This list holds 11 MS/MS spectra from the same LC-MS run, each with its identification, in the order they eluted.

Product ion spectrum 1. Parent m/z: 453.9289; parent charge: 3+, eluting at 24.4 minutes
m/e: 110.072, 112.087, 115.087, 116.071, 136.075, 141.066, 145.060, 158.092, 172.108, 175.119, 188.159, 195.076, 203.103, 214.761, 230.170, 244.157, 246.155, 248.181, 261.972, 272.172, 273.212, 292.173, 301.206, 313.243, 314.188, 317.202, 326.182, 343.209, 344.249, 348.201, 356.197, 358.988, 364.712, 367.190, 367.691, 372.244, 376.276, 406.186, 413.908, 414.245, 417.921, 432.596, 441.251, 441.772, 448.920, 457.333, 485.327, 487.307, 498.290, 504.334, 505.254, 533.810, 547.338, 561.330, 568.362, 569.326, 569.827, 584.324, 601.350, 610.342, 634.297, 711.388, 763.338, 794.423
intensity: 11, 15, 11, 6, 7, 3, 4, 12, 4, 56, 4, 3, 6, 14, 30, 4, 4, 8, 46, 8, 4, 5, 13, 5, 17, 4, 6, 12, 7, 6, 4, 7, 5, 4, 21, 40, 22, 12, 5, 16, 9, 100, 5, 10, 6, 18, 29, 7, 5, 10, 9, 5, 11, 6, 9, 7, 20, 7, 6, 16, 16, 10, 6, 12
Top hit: (tmt)-AAIM(ox)TGRAPAR
P(correct): 99%
Other candidates: none close
Bonds covered: 9 of 10
Identified fragments: 112.087 is Imm-R-NH3, 158.092 is y1-NH3, 172.108 is y3^2, 175.119 is y1, 230.170 is cleaved tag, 246.155 is y2, 273.212 is a1, 301.206 is b1, 314.188 is y6^2, 326.182 is y3-NH3, 343.209 is y3, 344.249 is a2, 356.197 is y7-NH3^2, 364.712 is y7^2, 372.244 is b2, 414.245 is y4, 432.596 is prec-CH4SO^3, 457.333 is a3, 485.327 is b3, 568.362 is b4-CH4SO, 584.324 is b10-H2O^2, 610.342 is y6-NH3, 711.388 is y7-NH3

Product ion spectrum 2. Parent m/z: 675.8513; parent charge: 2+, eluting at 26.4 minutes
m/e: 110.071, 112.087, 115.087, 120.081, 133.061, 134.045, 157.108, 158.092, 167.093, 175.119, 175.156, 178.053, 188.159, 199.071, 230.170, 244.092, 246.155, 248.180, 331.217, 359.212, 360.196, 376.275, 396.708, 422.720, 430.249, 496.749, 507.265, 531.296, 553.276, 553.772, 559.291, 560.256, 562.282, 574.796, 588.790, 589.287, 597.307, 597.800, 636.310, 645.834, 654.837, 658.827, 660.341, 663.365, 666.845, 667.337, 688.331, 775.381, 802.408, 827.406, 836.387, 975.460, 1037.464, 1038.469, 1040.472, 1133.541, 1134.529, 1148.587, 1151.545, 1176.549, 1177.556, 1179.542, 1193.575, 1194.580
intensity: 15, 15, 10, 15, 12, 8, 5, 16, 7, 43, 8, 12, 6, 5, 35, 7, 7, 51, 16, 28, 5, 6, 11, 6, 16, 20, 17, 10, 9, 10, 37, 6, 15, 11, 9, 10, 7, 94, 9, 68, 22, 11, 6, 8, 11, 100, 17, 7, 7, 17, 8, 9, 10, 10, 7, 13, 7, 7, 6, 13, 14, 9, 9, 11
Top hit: (tmt)-EAEERFNAR
P(correct): 99%
Other candidates: none close
Bonds covered: 8 of 8
Identified fragments: 112.087 is Imm-R-NH3, 120.081 is Imm-F, 157.108 is y1-H2O, 158.092 is y1-NH3, 175.119 is y1, 230.170 is cleaved tag, 246.155 is y2, 331.217 is a1, 359.212 is b1, 360.196 is y3, 396.708 is y6^2, 422.720 is b5^2, 430.249 is b2, 496.749 is y8^2, 507.265 is y4, 531.296 is a3, 553.276 is b7^2, 559.291 is b3, 588.790 is b8^2, 589.287 is b8^2 isotope, 660.341 is a4, 663.365 is y5, 666.845 is prec-H2O^2, 667.337 is prec-NH3^2, 688.331 is b4, 775.381 is y6-NH3, 827.406 is b5-NH3, 975.460 is y8-NH3

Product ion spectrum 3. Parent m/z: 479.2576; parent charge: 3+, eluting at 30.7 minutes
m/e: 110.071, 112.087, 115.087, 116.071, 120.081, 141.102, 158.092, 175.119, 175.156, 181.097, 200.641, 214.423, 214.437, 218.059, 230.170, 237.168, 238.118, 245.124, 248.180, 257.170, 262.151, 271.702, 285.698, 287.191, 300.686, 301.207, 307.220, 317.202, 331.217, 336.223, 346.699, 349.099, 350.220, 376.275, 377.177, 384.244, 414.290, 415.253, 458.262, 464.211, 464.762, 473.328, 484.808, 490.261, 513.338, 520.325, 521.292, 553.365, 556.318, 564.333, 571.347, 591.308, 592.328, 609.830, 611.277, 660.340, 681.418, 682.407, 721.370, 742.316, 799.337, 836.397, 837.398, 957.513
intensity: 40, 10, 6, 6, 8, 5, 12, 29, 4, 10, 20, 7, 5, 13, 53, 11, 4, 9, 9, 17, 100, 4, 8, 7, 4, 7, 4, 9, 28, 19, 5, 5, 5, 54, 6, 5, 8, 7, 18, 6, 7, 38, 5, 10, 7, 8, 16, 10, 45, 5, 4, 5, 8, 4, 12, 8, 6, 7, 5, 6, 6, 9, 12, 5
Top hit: (tmt)-SFGAEDSHK(tmt)
P(correct): 99%
Other candidates: none close
Bonds covered: 7 of 8
Identified fragments: 110.071 is Imm-H, 120.081 is Imm-F, 230.170 is cleaved tag, 257.170 is y2^2, 300.686 is y3^2, 317.202 is b1, 376.275 is y1, 513.338 is y2, 521.292 is b3, 564.333 is a4, 592.328 is b4, 721.370 is b5, 836.397 is b6

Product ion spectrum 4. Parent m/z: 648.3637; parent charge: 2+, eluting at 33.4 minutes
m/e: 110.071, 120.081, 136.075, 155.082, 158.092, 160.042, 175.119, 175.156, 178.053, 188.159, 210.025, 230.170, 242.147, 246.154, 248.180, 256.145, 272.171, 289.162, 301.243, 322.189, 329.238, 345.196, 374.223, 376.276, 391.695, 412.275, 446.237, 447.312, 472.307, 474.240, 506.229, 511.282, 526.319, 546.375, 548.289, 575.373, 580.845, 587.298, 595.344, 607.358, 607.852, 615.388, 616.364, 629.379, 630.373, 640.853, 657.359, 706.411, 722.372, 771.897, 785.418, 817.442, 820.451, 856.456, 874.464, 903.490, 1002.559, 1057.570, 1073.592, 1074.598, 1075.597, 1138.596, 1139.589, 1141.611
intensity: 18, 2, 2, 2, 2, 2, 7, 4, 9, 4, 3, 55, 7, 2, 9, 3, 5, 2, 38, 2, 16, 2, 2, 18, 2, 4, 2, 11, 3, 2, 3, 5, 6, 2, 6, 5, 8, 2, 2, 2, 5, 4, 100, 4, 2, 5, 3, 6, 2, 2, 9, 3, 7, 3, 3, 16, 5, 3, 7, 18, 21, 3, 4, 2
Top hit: (tmt)-VM(ox)NMQAK(tmt)
P(correct): 99%
Other candidates: none close
Bonds covered: 6 of 6
Identified fragments: 230.170 is cleaved tag, 301.243 is a1, 329.238 is b1, 345.196 is y4-NH3^2, 376.276 is y1, 412.275 is b2-CH4SO, 447.312 is y2, 526.319 is b3-CH4SO, 575.373 is y3, 616.364 is prec-CH4SO^2, 657.359 is b4-CH4SO, 706.411 is y4, 785.418 is b5-CH4SO, 820.451 is y5, 856.456 is b6-CH4SO, 903.490 is y6-CH4SO

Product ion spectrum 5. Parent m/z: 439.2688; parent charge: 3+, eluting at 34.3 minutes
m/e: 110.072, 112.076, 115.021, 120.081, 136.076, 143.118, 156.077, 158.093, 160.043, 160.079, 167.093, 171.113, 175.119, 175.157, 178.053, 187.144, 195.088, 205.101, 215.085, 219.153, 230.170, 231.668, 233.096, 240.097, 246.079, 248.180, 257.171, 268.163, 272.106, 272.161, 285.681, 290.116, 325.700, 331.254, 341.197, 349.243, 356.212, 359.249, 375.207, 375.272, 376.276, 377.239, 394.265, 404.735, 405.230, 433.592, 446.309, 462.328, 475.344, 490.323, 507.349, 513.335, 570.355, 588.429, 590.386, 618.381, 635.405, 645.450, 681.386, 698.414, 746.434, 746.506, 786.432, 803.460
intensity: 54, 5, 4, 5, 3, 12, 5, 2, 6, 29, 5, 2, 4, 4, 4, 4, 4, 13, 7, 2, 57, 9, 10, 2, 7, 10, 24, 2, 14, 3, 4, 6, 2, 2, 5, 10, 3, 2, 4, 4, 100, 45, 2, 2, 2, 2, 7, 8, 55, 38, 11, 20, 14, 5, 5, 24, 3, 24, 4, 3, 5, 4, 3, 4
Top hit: (tmt)-FIQQGHK(tmt)
P(correct): 99%
Other candidates: none close
Bonds covered: 6 of 6
Identified fragments: 110.072 is Imm-H, 120.081 is Imm-F, 167.093 is int(GH-CO), 195.088 is int(GH), 230.170 is cleaved tag, 257.171 is y2^2, 285.681 is y3^2, 341.197 is y4-NH3^2, 349.243 is a1, 359.249 is y1-NH3, 376.276 is y1, 377.239 is b1, 405.230 is y5-NH3^2, 433.592 is prec-NH3^3, 462.328 is a2, 490.323 is b2, 513.335 is y2, 570.355 is y3, 590.386 is a3, 618.381 is b3, 681.386 is y4-NH3, 698.414 is y4, 746.434 is b4, 786.432 is b5-NH3, 803.460 is b5

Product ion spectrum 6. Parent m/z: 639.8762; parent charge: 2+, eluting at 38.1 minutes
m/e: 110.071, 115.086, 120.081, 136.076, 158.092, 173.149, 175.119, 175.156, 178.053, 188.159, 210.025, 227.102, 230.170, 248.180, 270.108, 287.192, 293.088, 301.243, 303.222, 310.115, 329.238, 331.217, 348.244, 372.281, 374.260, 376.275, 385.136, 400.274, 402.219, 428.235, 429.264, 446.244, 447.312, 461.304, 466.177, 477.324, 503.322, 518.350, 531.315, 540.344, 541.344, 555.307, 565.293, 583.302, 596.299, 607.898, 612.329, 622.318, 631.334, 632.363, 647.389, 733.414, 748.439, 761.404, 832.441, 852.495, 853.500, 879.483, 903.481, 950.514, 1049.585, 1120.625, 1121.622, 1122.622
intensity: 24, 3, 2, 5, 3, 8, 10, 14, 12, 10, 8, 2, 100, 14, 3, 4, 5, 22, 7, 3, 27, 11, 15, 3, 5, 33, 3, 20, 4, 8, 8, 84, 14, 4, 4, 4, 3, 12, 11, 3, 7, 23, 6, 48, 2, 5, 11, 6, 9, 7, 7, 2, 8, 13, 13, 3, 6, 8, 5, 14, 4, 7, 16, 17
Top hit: (tmt)-VAMTEAAK(tmt)
P(correct): 99%
Other candidates: none close
Bonds covered: 7 of 7
Identified fragments: 230.170 is cleaved tag, 301.243 is a1, 329.238 is b1, 372.281 is a2, 376.275 is y1, 400.274 is b2, 447.312 is y2, 503.322 is a3, 518.350 is y3, 531.315 is b3, 632.363 is b4, 647.389 is y4, 733.414 is a5, 748.439 is y5, 761.404 is b5, 832.441 is b6, 879.483 is y6, 903.481 is b7, 950.514 is y7

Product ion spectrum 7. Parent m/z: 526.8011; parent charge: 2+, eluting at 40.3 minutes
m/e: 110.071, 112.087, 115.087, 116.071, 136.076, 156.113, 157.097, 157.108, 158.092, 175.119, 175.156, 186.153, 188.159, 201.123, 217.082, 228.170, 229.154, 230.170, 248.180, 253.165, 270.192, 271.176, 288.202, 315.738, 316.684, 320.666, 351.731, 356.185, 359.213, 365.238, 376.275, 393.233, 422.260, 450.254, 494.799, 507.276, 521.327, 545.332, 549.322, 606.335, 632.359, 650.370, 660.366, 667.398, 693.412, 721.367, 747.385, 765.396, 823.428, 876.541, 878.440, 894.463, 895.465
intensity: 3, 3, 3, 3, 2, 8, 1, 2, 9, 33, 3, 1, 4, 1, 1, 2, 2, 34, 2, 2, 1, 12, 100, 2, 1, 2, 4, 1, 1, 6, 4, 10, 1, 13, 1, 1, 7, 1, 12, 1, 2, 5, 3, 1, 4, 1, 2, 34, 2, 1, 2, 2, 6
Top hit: (tmt)-YGVTDLR
P(correct): 99%
Other candidates: none close
Bonds covered: 6 of 6
Identified fragments: 112.087 is Imm-R-NH3, 136.076 is Imm-Y, 157.097 is int(GV), 157.108 is y1-H2O, 158.092 is y1-NH3, 175.119 is y1, 201.123 is int(VT), 217.082 is int(TD), 230.170 is cleaved tag, 270.192 is y2-H2O, 271.176 is y2-NH3, 288.202 is y2, 365.238 is a1, 393.233 is b1, 422.260 is a2, 450.254 is b2, 521.327 is a3, 549.322 is b3, 632.359 is b4-H2O, 650.370 is b4, 660.366 is y6, 747.385 is b5-H2O, 765.396 is b5

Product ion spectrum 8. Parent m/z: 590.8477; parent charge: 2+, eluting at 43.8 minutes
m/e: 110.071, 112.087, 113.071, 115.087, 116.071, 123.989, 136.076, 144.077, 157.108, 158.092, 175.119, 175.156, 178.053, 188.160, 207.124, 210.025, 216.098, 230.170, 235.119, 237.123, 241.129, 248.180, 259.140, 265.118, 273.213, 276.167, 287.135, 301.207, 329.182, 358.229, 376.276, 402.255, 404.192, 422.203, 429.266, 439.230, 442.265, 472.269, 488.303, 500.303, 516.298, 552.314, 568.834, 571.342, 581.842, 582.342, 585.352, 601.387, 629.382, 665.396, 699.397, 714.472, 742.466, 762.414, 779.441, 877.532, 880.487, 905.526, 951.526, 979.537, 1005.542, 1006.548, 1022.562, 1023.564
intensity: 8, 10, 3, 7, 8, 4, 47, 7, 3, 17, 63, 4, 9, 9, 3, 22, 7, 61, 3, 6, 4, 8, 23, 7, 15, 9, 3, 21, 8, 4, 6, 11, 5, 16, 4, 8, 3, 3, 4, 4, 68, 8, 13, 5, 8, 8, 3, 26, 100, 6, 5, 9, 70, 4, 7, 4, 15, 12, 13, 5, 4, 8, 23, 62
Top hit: (tmt)-ATNLLYTR
P(correct): 99%
Other candidates: none close
Bonds covered: 7 of 7
Identified fragments: 112.087 is Imm-R-NH3, 136.076 is Imm-Y, 157.108 is y1-H2O, 158.092 is y1-NH3, 175.119 is y1, 216.098 is int(TN), 230.170 is cleaved tag, 237.123 is int(YT-CO), 259.140 is y2-NH3, 265.118 is int(YT), 273.213 is a1, 276.167 is y2, 301.207 is b1, 329.182 is int(TNL), 402.255 is b2, 422.203 is y3-NH3, 439.230 is y3, 442.265 is int(TNLL), 488.303 is a3, 516.298 is b3, 552.314 is y4, 581.842 is prec-H2O^2, 582.342 is prec-H2O^2 isotope, 601.387 is a4, 629.382 is b4, 665.396 is y5, 714.472 is a5, 742.466 is b5, 762.414 is y6-NH3, 779.441 is y6, 877.532 is a6, 880.487 is y7, 905.526 is b6

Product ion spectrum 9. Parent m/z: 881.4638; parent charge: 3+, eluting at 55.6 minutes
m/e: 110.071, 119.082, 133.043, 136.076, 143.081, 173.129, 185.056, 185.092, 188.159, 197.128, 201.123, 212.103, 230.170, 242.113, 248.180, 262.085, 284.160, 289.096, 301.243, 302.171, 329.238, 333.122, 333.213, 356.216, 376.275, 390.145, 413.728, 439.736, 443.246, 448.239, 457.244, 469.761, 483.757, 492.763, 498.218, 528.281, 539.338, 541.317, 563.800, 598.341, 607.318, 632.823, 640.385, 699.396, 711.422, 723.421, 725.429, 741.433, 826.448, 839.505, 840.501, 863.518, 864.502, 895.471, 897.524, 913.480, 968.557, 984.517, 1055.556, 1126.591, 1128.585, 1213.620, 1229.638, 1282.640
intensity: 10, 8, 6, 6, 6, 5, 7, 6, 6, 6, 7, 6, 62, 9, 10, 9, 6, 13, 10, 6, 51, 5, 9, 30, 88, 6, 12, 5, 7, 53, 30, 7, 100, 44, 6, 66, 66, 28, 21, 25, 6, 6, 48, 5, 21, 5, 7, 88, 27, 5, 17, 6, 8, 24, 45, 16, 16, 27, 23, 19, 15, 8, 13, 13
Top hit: (tmt)-VPDGLDSAAASSITC(cam)AGVTTYK(tmt)
P(correct): 99%
Other candidates: none close
Bonds covered: 19 of 21
Identified fragments: 133.043 is Imm-C(cam), 136.076 is Imm-Y, 143.081 is int(AA), 173.129 is int(SI-CO), 201.123 is int(SI), 230.170 is cleaved tag, 262.085 is int(TC(cam)), 284.160 is int(SIT-H2O), 289.096 is int(C(cam)AG), 301.243 is a1, 302.171 is int(SIT), 329.238 is b1, 333.122 is int(TC(cam)A), 376.275 is y1, 390.145 is int(TC(cam)AG), 498.218 is int(PDGLD), 539.338 is y2, 541.317 is b3, 598.341 is b4, 640.385 is y3, 711.422 is b5, 723.421 is y4-H2O, 741.433 is y4, 826.448 is b6, 840.501 is y5, 895.471 is b7-H2O, 897.524 is y6, 913.480 is b7, 968.557 is y7, 984.517 is b8, 1055.556 is b9, 1126.591 is b10, 1128.585 is y8, 1213.620 is b11, 1229.638 is y9, 1282.640 is b12-H2O

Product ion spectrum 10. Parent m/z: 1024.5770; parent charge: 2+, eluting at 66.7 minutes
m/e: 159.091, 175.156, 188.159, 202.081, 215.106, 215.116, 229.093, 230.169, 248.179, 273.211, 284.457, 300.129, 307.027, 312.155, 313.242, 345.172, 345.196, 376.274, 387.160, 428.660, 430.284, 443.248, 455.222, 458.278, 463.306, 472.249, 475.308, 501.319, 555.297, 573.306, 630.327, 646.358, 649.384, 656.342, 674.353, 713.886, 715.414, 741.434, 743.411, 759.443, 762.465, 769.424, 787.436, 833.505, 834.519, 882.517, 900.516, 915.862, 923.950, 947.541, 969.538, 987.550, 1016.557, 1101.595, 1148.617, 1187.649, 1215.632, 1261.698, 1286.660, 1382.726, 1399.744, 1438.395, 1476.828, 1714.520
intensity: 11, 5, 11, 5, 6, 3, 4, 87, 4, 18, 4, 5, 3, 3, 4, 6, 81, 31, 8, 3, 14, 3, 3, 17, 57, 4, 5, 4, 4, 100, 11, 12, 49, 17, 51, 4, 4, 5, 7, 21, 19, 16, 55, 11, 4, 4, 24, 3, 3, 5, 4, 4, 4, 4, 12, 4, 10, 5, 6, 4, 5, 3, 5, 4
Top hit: (tmt)-DIDTLISNNALWSK(tmt)
P(correct): 99%
Other candidates: none close
Bonds covered: 13 of 13
Identified fragments: 159.091 is Imm-W, 202.081 is int(SN), 229.093 is int(NN), 230.169 is cleaved tag, 300.129 is int(NNA), 345.196 is b1, 376.274 is y1, 387.160 is int(SNNA), 430.284 is a2, 443.248 is int(IDTL), 458.278 is b2, 463.306 is y2, 555.297 is b3-H2O, 573.306 is b3, 646.358 is a4, 649.384 is y3, 656.342 is b4-H2O, 674.353 is b4, 759.443 is a5, 762.465 is y4, 769.424 is b5-H2O, 787.436 is b5, 833.505 is y5, 882.517 is b6-H2O, 900.516 is b6, 947.541 is y6, 969.538 is b7-H2O, 987.550 is b7, 1101.595 is b8, 1148.617 is y8, 1215.632 is b9, 1261.698 is y9, 1286.660 is b10, 1382.726 is b11-NH3, 1399.744 is b11

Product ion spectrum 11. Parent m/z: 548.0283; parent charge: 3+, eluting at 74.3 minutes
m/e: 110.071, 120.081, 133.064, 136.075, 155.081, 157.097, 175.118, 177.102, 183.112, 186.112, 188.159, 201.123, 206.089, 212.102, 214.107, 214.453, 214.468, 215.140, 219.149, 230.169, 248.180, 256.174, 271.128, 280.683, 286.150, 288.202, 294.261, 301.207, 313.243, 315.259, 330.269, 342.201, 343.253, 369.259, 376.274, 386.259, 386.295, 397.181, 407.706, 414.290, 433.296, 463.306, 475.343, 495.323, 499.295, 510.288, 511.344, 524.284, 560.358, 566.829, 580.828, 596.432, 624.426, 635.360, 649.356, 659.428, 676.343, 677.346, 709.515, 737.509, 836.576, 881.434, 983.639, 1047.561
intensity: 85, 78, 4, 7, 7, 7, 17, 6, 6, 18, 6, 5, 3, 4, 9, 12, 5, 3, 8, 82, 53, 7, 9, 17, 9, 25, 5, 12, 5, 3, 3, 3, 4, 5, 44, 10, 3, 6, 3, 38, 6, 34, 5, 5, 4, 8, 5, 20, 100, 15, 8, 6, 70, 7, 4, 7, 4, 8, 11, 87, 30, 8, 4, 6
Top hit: (tmt)-ALPLLVFVPSK(tmt)
P(correct): 99%
Other candidates: none close
Bonds covered: 10 of 10
Identified fragments: 120.081 is Imm-F, 230.169 is cleaved tag, 280.683 is y3^2, 301.207 is b1, 376.274 is y1, 386.295 is a2, 414.290 is b2, 463.306 is y2, 511.344 is b3, 560.358 is y3, 596.432 is a4, 624.426 is b4, 659.428 is y4, 709.515 is a5, 737.509 is b5, 836.576 is b6, 983.639 is b7

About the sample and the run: Enzyme: trypsin.